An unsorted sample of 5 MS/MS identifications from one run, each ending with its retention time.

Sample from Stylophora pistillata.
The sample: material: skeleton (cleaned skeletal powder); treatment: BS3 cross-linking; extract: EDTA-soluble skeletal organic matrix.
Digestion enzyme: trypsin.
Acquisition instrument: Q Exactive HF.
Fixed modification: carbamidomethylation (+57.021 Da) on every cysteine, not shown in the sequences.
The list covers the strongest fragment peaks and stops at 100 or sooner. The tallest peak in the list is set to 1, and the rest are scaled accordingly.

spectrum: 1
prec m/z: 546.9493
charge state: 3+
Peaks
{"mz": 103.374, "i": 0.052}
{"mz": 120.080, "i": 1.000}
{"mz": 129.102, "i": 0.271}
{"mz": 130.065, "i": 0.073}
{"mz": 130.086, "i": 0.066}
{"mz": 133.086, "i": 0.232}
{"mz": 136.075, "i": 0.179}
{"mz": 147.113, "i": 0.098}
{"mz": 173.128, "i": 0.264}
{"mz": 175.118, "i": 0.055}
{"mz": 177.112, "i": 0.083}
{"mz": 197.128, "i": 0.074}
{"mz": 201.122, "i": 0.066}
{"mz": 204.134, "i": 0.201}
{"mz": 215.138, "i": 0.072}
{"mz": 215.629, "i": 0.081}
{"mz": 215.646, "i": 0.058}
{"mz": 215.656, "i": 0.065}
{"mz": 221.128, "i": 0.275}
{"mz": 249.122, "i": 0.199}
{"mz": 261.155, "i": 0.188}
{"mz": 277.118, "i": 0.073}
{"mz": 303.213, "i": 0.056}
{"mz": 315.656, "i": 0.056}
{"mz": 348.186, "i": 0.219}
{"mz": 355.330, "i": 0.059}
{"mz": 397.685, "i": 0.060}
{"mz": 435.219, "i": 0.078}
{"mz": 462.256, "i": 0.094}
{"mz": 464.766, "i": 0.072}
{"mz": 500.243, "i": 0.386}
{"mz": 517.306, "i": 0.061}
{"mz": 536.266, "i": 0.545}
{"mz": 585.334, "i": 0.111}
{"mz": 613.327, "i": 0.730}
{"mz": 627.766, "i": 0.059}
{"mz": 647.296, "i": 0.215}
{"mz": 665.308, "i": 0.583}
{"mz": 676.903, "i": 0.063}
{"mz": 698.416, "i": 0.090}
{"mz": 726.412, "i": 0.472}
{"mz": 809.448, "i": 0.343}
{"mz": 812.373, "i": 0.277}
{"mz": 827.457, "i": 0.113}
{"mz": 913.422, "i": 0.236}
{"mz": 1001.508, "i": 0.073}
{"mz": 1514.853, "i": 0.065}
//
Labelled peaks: y1+ +K = 147.113; y2+ +G = 204.134; y3+ +G = 261.155; y4+ +S = 348.186; y5+ +S = 435.219; y6+ +T = 536.266; y7+ +E = 665.308; y8+ +F = 812.373; y9+ +T = 913.422; b4+ = 500.243; b5+ +I = 613.327; b6+ +L = 726.412; b7+ +T = 827.457; y1-H2O+ = 129.102; y1-NH3+ = 130.086; y7-H2O+ = 647.296; y8-H2O++ = 397.685; b7-H2O+ = 809.448; a5+ = 585.334; a6+ = 698.416; int. LT-H2O = 197.128; int. LT = 215.138; int. TF-CO = 221.128; int. TF = 249.122; int. FE = 277.118; immonium F = 120.080
Likeliest peptide: DRDLILTFETSSGGK - high
Recorded at 97.1 min

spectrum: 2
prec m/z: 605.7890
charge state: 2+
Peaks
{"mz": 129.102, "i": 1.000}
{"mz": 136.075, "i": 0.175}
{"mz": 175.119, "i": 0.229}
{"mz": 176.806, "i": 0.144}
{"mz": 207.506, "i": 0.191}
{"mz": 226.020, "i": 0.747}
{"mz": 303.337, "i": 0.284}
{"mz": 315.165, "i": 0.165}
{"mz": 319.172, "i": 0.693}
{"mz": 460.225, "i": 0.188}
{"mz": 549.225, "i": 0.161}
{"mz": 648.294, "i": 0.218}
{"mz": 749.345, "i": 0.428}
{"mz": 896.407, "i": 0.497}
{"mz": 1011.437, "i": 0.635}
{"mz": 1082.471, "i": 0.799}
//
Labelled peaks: y1+ +R = 175.119; y3+ +SG = 319.172; y5+ +DD = 549.225; y6+ +V = 648.294; y7+ +T = 749.345; y8+ +F = 896.407; y9+ +N[Deamidated] = 1011.437; y10+ +A = 1082.471; b3+ +KAN[Deamidated] = 315.165
Likeliest peptide: KAN[Deamidated]FTVDDSGR - high
Recorded at 44.0 min

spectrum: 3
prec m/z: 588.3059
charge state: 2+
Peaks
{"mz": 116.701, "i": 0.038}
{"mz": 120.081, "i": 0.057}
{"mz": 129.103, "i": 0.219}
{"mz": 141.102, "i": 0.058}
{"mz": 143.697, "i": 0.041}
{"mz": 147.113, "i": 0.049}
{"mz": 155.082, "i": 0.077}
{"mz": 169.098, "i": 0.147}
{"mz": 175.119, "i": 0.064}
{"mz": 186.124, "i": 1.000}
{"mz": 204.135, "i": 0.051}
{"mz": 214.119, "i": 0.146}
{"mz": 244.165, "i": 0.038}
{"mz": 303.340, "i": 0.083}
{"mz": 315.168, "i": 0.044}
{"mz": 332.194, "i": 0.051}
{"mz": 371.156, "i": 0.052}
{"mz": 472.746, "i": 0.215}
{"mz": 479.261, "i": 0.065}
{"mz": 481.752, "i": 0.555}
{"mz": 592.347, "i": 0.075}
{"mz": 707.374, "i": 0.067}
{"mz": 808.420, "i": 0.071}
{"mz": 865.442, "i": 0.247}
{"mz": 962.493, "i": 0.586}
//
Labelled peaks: y1+ +K = 147.113; y2+ +G = 204.135; y3+ +Q = 332.194; y4+ +F = 479.261; y5+ +L = 592.347; y6+ +N[Deamidated] = 707.374; y7+ +T = 808.420; y8+ +G = 865.442; y9+ +P = 962.493; y9++ = 481.752; b2+ +NV = 214.119; y1-H2O+ = 129.103; y3-NH3+ = 315.168; y9-H2O++ = 472.746; a2+ = 186.124; int. PG = 155.082; int. PGTN[Deamidated] = 371.156; immonium F = 120.081
Likeliest peptide: NVPGTN[Deamidated]LFQGK - high
Recorded at 85.9 min

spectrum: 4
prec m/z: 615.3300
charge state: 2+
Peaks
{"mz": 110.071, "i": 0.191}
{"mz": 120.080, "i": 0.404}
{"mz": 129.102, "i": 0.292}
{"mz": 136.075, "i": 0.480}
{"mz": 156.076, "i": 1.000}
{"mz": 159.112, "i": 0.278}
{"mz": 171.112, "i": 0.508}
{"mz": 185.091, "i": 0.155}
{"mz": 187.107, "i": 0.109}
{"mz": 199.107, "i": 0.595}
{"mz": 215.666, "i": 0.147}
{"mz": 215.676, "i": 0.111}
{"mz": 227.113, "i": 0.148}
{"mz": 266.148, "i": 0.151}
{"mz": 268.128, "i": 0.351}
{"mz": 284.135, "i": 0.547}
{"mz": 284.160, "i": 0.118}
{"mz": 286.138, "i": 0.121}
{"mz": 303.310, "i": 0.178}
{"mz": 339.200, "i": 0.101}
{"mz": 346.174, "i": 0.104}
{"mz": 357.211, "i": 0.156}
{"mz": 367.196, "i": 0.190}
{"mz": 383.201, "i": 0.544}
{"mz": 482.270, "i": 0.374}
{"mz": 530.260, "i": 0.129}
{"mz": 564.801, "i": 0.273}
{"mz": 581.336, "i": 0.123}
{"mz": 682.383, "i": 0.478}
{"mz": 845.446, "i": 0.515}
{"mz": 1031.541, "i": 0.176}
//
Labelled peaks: y1+ +H = 156.076; y2+ +A = 227.113; y3+ +G = 284.135; y4+ +V = 383.201; y5+ +V = 482.270; y6+ +V = 581.336; y7+ +T = 682.383; y8+ +Y = 845.446; y10+ +SV = 1031.541; y11++ +P = 564.801; b2+ +TP = 199.107; b3+ +S = 286.138; b3-H2O+ = 268.128; b4-H2O+ = 367.196; b5-H2O+ = 530.260; a2+ = 171.112; int. SV-CO = 159.112; int. PS = 185.091; int. SV = 187.107; int. PSV-H2O = 266.148; int. PSV = 284.160; immonium H = 110.071; immonium Y = 136.075
Likeliest peptide: TPSVYTVVVGAH - high
Recorded at 92.6 min

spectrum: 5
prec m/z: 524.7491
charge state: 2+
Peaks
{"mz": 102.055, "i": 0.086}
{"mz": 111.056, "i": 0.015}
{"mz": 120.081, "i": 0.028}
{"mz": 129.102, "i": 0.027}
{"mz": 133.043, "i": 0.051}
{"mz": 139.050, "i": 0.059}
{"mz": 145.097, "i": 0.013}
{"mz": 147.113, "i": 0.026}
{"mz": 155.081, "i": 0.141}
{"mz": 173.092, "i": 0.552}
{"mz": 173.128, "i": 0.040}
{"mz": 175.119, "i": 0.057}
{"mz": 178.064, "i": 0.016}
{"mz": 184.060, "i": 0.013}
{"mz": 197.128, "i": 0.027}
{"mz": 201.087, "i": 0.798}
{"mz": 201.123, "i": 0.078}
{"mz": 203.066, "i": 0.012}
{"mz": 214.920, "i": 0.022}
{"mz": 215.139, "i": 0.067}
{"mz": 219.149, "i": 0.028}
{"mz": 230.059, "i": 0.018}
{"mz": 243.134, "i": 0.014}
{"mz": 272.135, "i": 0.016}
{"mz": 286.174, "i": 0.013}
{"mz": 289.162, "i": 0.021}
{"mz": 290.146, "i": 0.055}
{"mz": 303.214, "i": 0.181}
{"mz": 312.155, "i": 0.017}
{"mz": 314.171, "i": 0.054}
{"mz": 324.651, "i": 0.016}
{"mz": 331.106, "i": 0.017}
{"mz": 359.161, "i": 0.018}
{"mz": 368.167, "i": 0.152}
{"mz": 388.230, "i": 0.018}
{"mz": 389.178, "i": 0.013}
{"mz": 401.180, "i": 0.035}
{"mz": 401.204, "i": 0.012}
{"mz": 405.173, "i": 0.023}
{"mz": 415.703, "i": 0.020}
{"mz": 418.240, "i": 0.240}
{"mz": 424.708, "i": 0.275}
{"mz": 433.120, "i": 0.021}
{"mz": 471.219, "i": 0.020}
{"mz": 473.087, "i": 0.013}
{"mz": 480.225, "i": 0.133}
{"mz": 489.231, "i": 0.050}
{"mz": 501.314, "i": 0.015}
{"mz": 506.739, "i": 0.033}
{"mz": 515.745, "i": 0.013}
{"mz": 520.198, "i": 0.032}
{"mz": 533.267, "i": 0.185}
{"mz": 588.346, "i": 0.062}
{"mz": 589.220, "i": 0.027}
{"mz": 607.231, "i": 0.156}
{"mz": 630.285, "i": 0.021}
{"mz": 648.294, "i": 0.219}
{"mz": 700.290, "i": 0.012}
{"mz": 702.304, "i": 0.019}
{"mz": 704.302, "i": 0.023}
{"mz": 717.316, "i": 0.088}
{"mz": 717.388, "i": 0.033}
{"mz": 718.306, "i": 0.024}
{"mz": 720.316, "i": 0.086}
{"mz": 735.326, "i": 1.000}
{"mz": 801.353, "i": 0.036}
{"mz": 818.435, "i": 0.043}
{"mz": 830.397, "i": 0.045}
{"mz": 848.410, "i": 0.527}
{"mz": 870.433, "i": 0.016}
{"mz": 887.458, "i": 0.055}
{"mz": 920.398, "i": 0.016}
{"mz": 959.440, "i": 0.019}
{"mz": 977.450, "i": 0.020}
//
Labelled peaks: y1+ +K = 147.113; y2+ +R = 303.214; y3+ +D = 418.240; y4+ +D = 533.267; y5+ +D = 648.294; y5++ = 324.651; y6+ +S = 735.326; y6++ = 368.167; y7+ +I = 848.410; y7++ = 424.708; y8+ +E = 977.450; y8++ = 489.231; b2+ +AE = 201.087; b3+ +I = 314.171; b4+ +S = 401.204; y1-H2O+ = 129.102; y5-H2O+ = 630.285; y6-H2O+ = 717.316; y6-NH3+ = 718.306; y6-H2O++ = 359.161; y7-H2O+ = 830.397; y7-H2O++ = 415.703; y8-H2O+ = 959.440; y8-H2O++ = 480.225; a2+ = 173.092; a3+ = 286.174; precursor-H2O++ = 515.745; int. IS-CO = 173.128; int. IS = 201.123; int. SD = 203.066; int. EI-CO = 215.139; int. EI = 243.134; int. DR = 272.135; int. SDDD = 433.120; immonium E = 102.055
Likeliest peptide: AEISDDDRK - high
Recorded at 51.2 min